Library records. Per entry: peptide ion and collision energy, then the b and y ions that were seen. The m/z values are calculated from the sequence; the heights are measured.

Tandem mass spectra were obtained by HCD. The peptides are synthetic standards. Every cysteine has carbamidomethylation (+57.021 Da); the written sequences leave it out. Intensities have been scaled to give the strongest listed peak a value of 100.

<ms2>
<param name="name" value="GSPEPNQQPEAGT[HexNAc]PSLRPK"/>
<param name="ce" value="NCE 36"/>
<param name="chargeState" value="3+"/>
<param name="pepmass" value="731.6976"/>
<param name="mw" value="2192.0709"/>
<mass_to_charge>145.0608 147.1128 242.1135 244.1656 349.2214 371.1561 400.2667 513.3508 582.2518 600.3828 697.4355 710.3104 838.3690 911.9683 1001.5626 1058.5841 1129.6212 1355.7166</mass_to_charge>
<relInt>5 9 4 12 17 27 10 9 3 10 100 4 9 4 4 17 12 39</relInt>
<ion>"b2" "y1" "b3" "y2" "y6 2+" "b4" "y3" "y4" "b6" "y5" "y6" "b7" "b8" "y15 2+" "y7" "y8" "y9" "y11"</ion>
</ms2>

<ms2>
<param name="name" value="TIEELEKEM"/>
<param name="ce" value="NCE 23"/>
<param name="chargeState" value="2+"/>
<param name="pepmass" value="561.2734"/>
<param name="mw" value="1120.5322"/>
<mass_to_charge>150.0583 215.1390 279.1009 344.1816 407.1959 422.2266 454.2075 473.2242 486.7478 510.7495 536.2385 586.3083 649.3225 715.3509 778.3651 843.4458 907.4077 972.4884</mass_to_charge>
<relInt>30 48 3 10 9 8 7 8 11 3 13 5 11 6 17 24 100 34</relInt>
<ion>"y1" "b2" "y2" "b3" "y3" "b7 2+" "y7 2+" "b4" "b8 2+" "y8 2+" "y4" "b5" "y5" "b6" "y6" "b7" "y7" "b8"</ion>
</ms2>

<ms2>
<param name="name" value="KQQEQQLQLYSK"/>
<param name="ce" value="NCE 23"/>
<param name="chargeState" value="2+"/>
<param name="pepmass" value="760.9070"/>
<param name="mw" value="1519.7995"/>
<mass_to_charge>234.1448 397.2082 687.8542 696.8595 1264.6532</mass_to_charge>
<relInt>50 50 50 100 50</relInt>
<ion>"y2" "y3" "b11 2+" "y11 2+" "y10"</ion>
</ms2>

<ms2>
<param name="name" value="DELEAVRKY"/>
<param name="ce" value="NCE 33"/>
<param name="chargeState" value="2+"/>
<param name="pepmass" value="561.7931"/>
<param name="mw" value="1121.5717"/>
<mass_to_charge>182.0812 245.0768 310.1761 318.6950 358.1609 383.2163 439.7584 466.2773 487.2035 504.2797 558.2406 565.3456 636.3828 765.4254 813.4101 878.5094 941.5051</mass_to_charge>
<relInt>3 91 5 3 14 5 32 15 5 6 3 24 76 100 4 48 3</relInt>
<ion>"y1" "b2" "y2" "y5 2+" "b3" "y6 2+" "y7 2+" "y3" "b4" "y8 2+" "b5" "y4" "y5" "y6" "b7" "y7" "b8"</ion>
</ms2>

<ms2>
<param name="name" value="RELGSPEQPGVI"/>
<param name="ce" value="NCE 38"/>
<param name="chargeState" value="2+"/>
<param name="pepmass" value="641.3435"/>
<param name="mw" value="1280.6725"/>
<mass_to_charge>132.1019 231.1703 286.1510 288.1918 320.6743 385.1956 385.2445 399.2350 456.2565 497.7513 526.2620 543.2885 640.3413 739.3985 769.3839 897.4424 1051.5167 1150.5851</mass_to_charge>
<relInt>8 14 4 1 3 3 35 3 6 2 6 55 2 3 100 87 30 1</relInt>
<ion>"y1" "y2" "b2" "y3" "b6 2+" "b7 2+" "y4" "b3" "b4" "b9 2+" "b10 2+" "b5" "b6" "y7" "b7" "b8" "b10" "b11"</ion>
</ms2>

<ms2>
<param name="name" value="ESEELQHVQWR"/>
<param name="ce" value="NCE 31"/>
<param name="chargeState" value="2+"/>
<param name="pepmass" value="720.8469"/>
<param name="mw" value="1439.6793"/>
<mass_to_charge>175.1190 217.0819 346.1245 361.1983 363.1957 427.2250 475.1671 483.7670 489.2568 548.2883 588.3253 612.8096 656.3256 716.3098 725.3842 853.4427 952.4371 966.5268 1080.4956 1095.5695 1224.6119 1266.5750 1311.6440</mass_to_charge>
<relInt>18 11 15 26 11 2 18 13 53 13 50 17 24 5 100 73 11 38 5 17 9 3 1</relInt>
<ion>"y1" "b2" "b3" "y2" "y5 2+" "y6 2+" "b4" "y7 2+" "y3" "y8 2+" "y4" "y9 2+" "y10 2+" "b6" "y5" "y6" "b8" "y7" "b9" "y8" "y9" "b10" "y10"</ion>
</ms2>

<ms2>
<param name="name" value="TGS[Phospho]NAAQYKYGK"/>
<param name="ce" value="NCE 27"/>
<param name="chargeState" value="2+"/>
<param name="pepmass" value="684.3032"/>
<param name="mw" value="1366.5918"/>
<mass_to_charge>147.1128 159.0764 204.1343 326.0748 367.1976 429.2294 440.1177 464.7480 495.2926 511.1548 521.7695 582.1920 605.2686 633.7794 658.3559 710.2505 786.4145 857.4516 873.3138 928.4887 1001.4088 1042.5316 1164.4722 1221.4937</mass_to_charge>
<relInt>19 11 69 11 92 2 4 5 53 11 38 3 35 4 83 8 61 100 4 37 10 37 8 6</relInt>
<ion>"y1" "b2" "y2" "b3" "y3" "y7 2+" "b4" "y8 2+" "y4" "b5" "y9 2+" "b6" "y10 2+" "y11 2+" "y5" "b7" "y6" "y7" "b8" "y8" "b9" "y9" "b10" "b11"</ion>
</ms2>

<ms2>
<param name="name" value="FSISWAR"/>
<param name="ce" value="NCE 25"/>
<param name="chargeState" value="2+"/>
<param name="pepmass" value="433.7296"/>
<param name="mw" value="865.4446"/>
<mass_to_charge>175.1190 235.1077 246.1561 316.6794 348.1918 432.2354 435.2238 519.2674 632.3515 719.3835</mass_to_charge>
<relInt>6 36 5 9 1 22 2 100 91 67</relInt>
<ion>"y1" "b2" "y2" "y5 2+" "b3" "y3" "b4" "y4" "y5" "y6"</ion>
</ms2>

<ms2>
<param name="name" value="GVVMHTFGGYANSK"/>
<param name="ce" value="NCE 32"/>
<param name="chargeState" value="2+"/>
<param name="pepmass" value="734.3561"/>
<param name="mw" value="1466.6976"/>
<mass_to_charge>147.1128 157.0972 234.1448 256.1656 348.1878 387.2061 419.2249 524.2650 541.2567 582.2882 606.7770 625.3126 639.3097 656.3112 696.3311 772.3810 829.4025 843.3995 886.4240 944.4472 1049.4873 1081.5061 1120.5244 1212.5466 1234.5674 1311.6150</mass_to_charge>
<relInt>40 38 63 100 45 6 24 30 42 10 15 27 16 20 45 4 12 73 16 95 18 58 17 21 7 4</relInt>
<ion>"y1" "b2" "y2" "b3" "y3" "b4" "y4" "b5" "y10 2+" "y5" "y11 2+" "b6" "y6" "y12 2+" "y7" "b7" "b8" "y8" "b9" "y9" "b10" "y10" "b11" "y11" "b12" "y12"</ion>
</ms2>

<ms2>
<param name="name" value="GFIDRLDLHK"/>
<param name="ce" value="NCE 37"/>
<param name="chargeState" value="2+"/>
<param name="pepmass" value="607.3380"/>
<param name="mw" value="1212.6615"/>
<mass_to_charge>147.1128 205.0972 284.1717 318.1812 391.2376 397.2558 433.2082 505.2931 512.2827 534.2853 589.3093 702.3933 781.4679 817.4203 896.4948 930.5043 1009.5789 1067.5632</mass_to_charge>
<relInt>17 6 13 2 1 6 1 1 2 2 8 2 1 100 2 32 2 7</relInt>
<ion>"y1" "b2" "y2" "b3" "y6 2+" "y3" "b4" "y8 2+" "y4" "b9 2+" "b5" "b6" "y6" "b7" "y7" "b8" "y8" "b9"</ion>
</ms2>

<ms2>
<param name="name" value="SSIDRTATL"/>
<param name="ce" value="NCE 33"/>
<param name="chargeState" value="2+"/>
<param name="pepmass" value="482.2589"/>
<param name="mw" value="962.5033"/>
<mass_to_charge>132.1019 175.0713 233.1496 416.7116 559.2834 561.3355 660.3311 676.3624 731.3682 789.4465 832.4159 876.4785</mass_to_charge>
<relInt>42 32 38 2 10 20 13 100 47 95 34 15</relInt>
<ion>"y1" "b2" "y2" "b8 2+" "b5" "y5" "b6" "y6" "b7" "y7" "b8" "y8"</ion>
</ms2>

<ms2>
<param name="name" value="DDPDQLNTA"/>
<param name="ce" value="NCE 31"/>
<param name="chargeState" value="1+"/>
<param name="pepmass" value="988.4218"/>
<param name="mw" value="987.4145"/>
<mass_to_charge>328.1139 443.1409 571.1995 684.2835 758.3679</mass_to_charge>
<relInt>19 26 95 100 29</relInt>
<ion>"b3" "b4" "b5" "b6" "y7"</ion>
</ms2>

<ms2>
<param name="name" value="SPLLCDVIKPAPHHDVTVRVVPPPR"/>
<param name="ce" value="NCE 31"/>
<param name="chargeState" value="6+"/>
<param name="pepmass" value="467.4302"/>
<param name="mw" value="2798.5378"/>
<mass_to_charge>175.1190 185.0921 233.6423 272.1717 298.1761 369.2245 410.7612 411.2602 457.9334 460.2954 466.2773 503.6197 510.8193 513.7863 522.6134 535.9706 559.6497 560.3535 560.9557 592.0005 617.8669 634.6989 646.3575 664.4141 672.3936 686.3964 705.4164 714.8870 743.7587 754.9258 783.4165 785.3862 797.1022 803.4523 887.4972 898.4703</mass_to_charge>
<relInt>38 25 5 100 28 39 1 12 14 9 17 10 32 6 1 27 5 12 4 33 17 14 4 2 5 25 4 3 2 4 2 4 2 9 9 2</relInt>
<ion>"y1" "b2" "y4 2+" "y2" "b3" "y3" "y7 2+" "b4" "y12 3+" "y8 2+" "y4" "y13 3+" "y9 2+" "b9 2+" "b14 3+" "y14 3+" "y15 3+" "y10 2+" "b15 3+" "y16 3+" "y11 2+" "y17 3+" "b12 2+" "y6" "y18 3+" "y12 2+" "y19 3+" "b13 2+" "y20 3+" "y13 2+" "b14 2+" "b7" "y21 3+" "y14 2+" "y16 2+" "b8"</ion>
</ms2>